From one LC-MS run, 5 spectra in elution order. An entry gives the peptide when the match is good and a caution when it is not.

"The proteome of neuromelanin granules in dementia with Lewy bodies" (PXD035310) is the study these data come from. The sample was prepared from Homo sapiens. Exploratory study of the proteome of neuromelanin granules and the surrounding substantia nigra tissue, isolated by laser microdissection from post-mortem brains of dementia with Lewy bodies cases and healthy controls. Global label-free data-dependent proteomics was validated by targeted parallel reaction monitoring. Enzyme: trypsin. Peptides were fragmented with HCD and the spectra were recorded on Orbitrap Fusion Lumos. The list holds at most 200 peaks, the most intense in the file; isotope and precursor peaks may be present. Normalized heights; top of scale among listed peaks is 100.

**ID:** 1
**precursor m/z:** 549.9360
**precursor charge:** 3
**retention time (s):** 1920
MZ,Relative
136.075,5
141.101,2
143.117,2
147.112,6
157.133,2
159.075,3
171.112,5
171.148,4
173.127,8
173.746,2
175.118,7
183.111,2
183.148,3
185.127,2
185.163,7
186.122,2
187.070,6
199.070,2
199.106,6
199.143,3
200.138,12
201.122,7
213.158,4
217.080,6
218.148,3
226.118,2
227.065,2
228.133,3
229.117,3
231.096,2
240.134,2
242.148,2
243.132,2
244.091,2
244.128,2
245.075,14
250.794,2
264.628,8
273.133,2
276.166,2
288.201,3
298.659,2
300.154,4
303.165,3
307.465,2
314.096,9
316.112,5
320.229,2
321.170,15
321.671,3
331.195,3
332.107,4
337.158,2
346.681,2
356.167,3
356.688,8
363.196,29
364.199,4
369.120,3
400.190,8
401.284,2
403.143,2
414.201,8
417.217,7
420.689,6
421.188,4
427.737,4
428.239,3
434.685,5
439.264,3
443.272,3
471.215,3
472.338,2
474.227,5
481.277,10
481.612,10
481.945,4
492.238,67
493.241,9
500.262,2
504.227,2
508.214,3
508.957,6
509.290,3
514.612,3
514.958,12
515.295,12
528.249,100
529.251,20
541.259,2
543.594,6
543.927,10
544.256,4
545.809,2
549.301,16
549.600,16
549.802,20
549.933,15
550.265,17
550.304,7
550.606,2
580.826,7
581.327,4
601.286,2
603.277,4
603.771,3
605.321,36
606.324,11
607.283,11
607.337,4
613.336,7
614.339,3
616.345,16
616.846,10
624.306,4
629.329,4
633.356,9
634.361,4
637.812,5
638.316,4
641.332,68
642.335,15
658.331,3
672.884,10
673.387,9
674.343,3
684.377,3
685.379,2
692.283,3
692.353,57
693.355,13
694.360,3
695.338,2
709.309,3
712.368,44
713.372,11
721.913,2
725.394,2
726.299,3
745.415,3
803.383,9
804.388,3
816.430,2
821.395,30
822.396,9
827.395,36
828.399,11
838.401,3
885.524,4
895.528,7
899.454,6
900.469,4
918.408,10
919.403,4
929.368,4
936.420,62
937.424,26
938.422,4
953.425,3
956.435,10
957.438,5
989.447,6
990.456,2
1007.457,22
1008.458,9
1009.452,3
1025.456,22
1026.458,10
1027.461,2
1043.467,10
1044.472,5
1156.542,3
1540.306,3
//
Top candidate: (+57.02)-RADQLADESLESTR
Assignment confidence: about even
Competing matches: RAD(+57.02)QLADESLESTR [less likely]
Measured neutral mass: 1646.786 Da
Assignments under the best match: int. LA-CO at 157.133 | int. AD-CO at 159.075 | int. SL-CO at 173.127 | y1 at 175.118 | int. SL-H2O at 183.111 | int. LA at 185.127 | int. AD at 187.070 | int. ES-H2O at 199.070 | int. SL at 201.122 | int. ES at 217.080 | int. DE-H2O at 227.065 | int. QL at 242.148 | int. LE at 243.132 | int. DQ at 244.091 | int. DE at 245.075 | b4(2+) at 264.628 | y2 at 276.166 | int. LAD at 300.154 | y5(2+) at 303.165 | int. DES-H2O at 314.096 | int. ADE at 316.112 | b5(2+) at 321.170 | b5(2+) M+1 at 321.671 | int. DES at 332.107 | y6(2+) at 346.681 | b6(2+) at 356.688 | y3 at 363.196 | y3 M+1 at 364.199 | b3 at 400.190 | int. ADES at 403.143 | b7(2+) at 414.201 | y4-H2O at 474.227 | y4 at 492.238 | y4 M+1 at 493.241 | y9(2+) at 504.227 | b4 at 528.249 | b4 M+1 at 529.251 | parent-H2O(3+) at 543.927 | parent-H2O(3+) M+1 at 544.256 | parent(3+) at 549.933 | parent(3+) M+1 at 550.265 | y5 at 605.321 | y5 M+1 at 606.324 | a5 at 613.336 | a5 M+1 at 614.339 | b5-NH3 at 624.306 | b5 at 641.332 | b5 M+1 at 642.335 | y6-H2O at 674.343 | a6 at 684.377 | a6 M+1 at 685.379 | y6 at 692.353 | y6 M+1 at 693.355 | y6 M+2 at 694.360 | b6-NH3 at 695.338 | b6 at 712.368 | b6 M+1 at 713.372 | y7-H2O at 803.383 | y7-H2O M+1 at 804.388 | y7 at 821.395 | y7 M+1 at 822.396 | b7 at 827.395 | b7 M+1 at 828.399 | y8-H2O at 918.408 | y8-H2O M+1 at 919.403 | y8 at 936.420 | y8 M+1 at 937.424 | y8 M+2 at 938.422 | b8 at 956.435 | b8 M+1 at 957.438 | y9-H2O at 989.447 | y9-H2O M+1 at 990.456 | y9 at 1007.457 | y9 M+1 at 1008.458 | y9 M+2 at 1009.452 | b9-H2O at 1025.456 | b9-H2O M+1 at 1026.458 | b9-H2O M+2 at 1027.461 | b9 at 1043.467 | b9 M+1 at 1044.472 | b10 at 1156.542

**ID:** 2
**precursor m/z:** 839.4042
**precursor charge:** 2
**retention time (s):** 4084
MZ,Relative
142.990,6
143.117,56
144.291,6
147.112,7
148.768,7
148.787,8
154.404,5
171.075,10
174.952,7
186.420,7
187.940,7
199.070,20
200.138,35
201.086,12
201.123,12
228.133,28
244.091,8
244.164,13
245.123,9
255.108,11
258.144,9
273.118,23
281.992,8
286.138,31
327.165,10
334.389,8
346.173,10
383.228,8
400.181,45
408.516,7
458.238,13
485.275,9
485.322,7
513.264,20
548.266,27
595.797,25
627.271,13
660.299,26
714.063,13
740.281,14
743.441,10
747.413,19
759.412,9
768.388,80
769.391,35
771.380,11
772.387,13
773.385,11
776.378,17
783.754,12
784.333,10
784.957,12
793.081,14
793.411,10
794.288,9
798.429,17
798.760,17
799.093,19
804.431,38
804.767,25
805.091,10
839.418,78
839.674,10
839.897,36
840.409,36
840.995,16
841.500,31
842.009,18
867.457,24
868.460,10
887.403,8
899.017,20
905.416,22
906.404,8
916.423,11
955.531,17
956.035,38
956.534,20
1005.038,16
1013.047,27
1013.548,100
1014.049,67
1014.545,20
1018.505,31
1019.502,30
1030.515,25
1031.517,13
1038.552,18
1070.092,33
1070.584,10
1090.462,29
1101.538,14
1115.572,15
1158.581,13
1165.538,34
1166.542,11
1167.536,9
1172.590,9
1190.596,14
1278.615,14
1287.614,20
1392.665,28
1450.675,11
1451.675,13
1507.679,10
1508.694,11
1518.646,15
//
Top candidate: (+57.02)-LDNLM(+15.99)LELDGTENK
Assignment confidence: highly likely
Molecular formula: C69H116N18O28S | Measured neutral mass: 1676.794 Da
Assignments: a1 at 143.117 | y1 at 147.112 | a2 at 258.144 | b2 at 286.138 | b3 at 400.181 | b4 at 513.264 | y5 at 548.266 | b5 at 660.299 | y7 at 776.378 | y8-H2O at 887.403 | y8 at 905.416 | y9 at 1018.505 | y9 M+1 at 1019.502 | y10-CH4SO at 1101.538 | y10 at 1165.538 | y10 M+1 at 1166.542 | y10 M+2 at 1167.536 | y11 at 1278.615 | y12 at 1392.665 | y13 at 1507.679 | y13 M+1 at 1508.694

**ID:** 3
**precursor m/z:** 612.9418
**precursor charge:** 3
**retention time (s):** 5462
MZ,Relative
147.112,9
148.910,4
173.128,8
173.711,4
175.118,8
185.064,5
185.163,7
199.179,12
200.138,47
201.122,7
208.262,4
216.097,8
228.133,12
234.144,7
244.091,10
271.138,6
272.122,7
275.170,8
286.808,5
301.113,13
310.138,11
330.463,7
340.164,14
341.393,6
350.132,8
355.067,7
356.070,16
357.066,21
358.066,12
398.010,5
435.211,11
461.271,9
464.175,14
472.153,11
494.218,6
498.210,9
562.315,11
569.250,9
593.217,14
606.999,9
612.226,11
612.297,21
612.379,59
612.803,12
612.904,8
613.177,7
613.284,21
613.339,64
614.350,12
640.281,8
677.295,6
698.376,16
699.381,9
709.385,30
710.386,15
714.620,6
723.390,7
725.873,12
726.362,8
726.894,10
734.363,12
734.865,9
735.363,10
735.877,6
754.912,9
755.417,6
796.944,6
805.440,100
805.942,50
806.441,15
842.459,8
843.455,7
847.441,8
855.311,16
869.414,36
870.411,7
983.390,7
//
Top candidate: (+57.02)-DAGYEFDIC(+57.02)FTSVQK
Assignment confidence: more likely than not
Measured neutral mass: 1835.804 Da
Assignments: y1 at 147.112 | a2 at 216.097 | b2 at 244.091 | y2 at 275.170 | b3 at 301.113 | int. GYE at 350.132 | y7(2+) at 435.211 | y4 at 461.271 | b4 at 464.175 | y5 at 562.315 | b5 at 593.217 | y6 at 709.385 | y6 M+1 at 710.386 | b7 at 855.311 | y7 at 869.414 | y7 M+1 at 870.411

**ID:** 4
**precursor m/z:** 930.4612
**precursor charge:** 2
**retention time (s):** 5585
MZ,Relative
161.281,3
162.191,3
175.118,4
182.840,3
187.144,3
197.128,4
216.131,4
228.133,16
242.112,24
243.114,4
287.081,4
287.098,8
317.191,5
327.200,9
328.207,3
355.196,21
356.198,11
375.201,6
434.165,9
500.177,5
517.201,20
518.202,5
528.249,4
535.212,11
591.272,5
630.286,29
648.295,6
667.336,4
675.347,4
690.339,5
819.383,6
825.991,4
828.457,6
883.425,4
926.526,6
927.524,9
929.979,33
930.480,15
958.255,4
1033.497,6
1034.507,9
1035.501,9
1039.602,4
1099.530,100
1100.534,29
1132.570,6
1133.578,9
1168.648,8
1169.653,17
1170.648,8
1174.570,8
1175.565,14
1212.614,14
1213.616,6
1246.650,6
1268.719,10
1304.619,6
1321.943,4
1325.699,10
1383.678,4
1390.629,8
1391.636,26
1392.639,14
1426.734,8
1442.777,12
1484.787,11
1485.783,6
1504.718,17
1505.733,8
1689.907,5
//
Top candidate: (+57.02)-DNFTLIPEGVNGIEER
Assignment confidence: less likely
Measured neutral mass: 1858.908 Da
Assignments: y1 at 175.118 | b2 at 287.098 | b3 at 434.165 | b4-H2O at 517.201 | b4-H2O M+1 at 518.202 | b4 at 535.212 | b5-H2O at 630.286 | b5 at 648.295 | y10 at 1099.530 | y10 M+1 at 1100.534 | y11 at 1212.614 | y11 M+1 at 1213.616 | y12 at 1325.699 | y13 at 1426.734

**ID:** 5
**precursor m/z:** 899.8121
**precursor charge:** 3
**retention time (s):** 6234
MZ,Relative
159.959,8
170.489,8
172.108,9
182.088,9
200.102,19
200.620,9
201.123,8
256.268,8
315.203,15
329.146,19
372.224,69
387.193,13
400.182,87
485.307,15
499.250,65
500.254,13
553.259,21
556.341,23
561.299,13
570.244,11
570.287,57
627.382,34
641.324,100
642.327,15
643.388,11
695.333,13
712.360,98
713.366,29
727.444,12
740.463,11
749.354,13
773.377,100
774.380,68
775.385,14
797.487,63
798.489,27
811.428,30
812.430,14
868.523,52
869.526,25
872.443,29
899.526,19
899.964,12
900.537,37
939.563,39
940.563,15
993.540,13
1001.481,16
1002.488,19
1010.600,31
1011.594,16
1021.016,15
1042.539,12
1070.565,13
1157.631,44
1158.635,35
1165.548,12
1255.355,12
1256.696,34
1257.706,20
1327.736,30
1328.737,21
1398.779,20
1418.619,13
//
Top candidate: (+57.02)-AAEAVAAAVGTGATTAAVM(+15.99)AAAGIAAIGPAK
Assignment confidence: more likely than not
Measured neutral mass: 2696.414 Da
Assignments: a2 at 172.108 | b2 at 200.102 | y3 at 315.203 | b3 at 329.146 | y4 at 372.224 | b4 at 400.182 | y5 at 485.307 | b5 at 499.250 | b5 M+1 at 500.254 | y6 at 556.341 | b6 at 570.287 | y7 at 627.382 | b7 at 641.324 | b7 M+1 at 642.327 | b8 at 712.360 | b8 M+1 at 713.366 | y8 at 740.463 | y9 at 797.487 | y9 M+1 at 798.489 | b9 at 811.428 | b9 M+1 at 812.430 | y10 at 868.523 | y10 M+1 at 869.526 | y11 at 939.563 | y11 M+1 at 940.563 | y23(2+) at 993.540 | y12 at 1010.600 | y13 at 1157.631 | y13 M+1 at 1158.635 | y14 at 1256.696 | y14 M+1 at 1257.706 | y15 at 1327.736 | y15 M+1 at 1328.737 | y16 at 1398.779